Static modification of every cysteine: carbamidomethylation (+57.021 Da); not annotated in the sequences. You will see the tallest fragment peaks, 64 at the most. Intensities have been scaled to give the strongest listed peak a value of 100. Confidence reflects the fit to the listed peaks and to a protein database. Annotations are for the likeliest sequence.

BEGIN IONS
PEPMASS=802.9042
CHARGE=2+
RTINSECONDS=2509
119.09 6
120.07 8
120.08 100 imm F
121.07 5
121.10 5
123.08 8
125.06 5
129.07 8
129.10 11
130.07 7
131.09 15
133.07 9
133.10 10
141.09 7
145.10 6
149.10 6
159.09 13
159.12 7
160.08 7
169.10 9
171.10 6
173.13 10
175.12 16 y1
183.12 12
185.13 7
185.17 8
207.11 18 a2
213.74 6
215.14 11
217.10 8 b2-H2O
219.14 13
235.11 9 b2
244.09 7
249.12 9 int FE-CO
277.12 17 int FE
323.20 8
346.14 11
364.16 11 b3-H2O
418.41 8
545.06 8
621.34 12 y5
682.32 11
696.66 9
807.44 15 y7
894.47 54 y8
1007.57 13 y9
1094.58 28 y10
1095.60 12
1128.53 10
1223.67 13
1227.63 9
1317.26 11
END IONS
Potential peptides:
1. FSFESISSVIFGER - 99%
Chemical formula: C74H109N17O23
Calculated monoisotopic mass: 1603.7882 Da
Mass error: +3.5 ppm
Intensity explained: 48%
Protein: Cholesterol side-chain cleavage enzyme, mitochondrial (Cyp11a1, Q9QZ82)
Protein's organism: Mus musculus
Order taken from the database: F1-S2, F3-E4, S8-V9, I10-E13

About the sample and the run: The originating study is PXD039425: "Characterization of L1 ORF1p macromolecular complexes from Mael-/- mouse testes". The biological material was derived from Mus musculus. The enzyme used for digestion was trypsin. The instrument was Q Exactive, and the fragmentation method was HCD.